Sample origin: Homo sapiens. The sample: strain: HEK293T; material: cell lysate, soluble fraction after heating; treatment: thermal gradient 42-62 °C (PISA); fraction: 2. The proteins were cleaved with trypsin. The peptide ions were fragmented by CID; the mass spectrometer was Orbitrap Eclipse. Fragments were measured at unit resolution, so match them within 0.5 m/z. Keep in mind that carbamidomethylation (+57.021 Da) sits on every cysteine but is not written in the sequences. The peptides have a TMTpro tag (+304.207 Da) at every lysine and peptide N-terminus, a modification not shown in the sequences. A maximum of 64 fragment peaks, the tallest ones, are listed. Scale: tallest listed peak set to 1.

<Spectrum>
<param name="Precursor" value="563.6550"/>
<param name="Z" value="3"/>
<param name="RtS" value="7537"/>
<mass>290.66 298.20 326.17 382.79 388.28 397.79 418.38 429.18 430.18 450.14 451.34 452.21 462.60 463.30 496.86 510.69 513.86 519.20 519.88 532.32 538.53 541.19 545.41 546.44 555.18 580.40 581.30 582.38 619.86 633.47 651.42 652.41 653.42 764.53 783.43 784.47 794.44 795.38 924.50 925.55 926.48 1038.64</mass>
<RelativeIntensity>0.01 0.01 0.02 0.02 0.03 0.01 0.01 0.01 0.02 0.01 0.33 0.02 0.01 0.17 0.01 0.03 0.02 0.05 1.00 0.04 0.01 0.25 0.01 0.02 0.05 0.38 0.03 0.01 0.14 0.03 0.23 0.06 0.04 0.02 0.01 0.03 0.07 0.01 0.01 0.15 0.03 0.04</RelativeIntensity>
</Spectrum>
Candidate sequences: {"FVLTCPSEK": "95%"}
Modified residues: only the fixed ones | Calculated monoisotopic mass: 1687.9464 Da | Precursor mass error: -1.9 ppm | Explained intensity: 28% | Bond coverage: 3 of 8 | Measured neutral mass: 1687.943 Da | Order not shown by the fragments: F1-C5, P6-S7
Interpreted peaks: 382.79 y4++, 451.34 y1, 555.18 b7++, 580.40 y2, 581.30 y2 13C, 925.55 b5, 926.48 b5 13C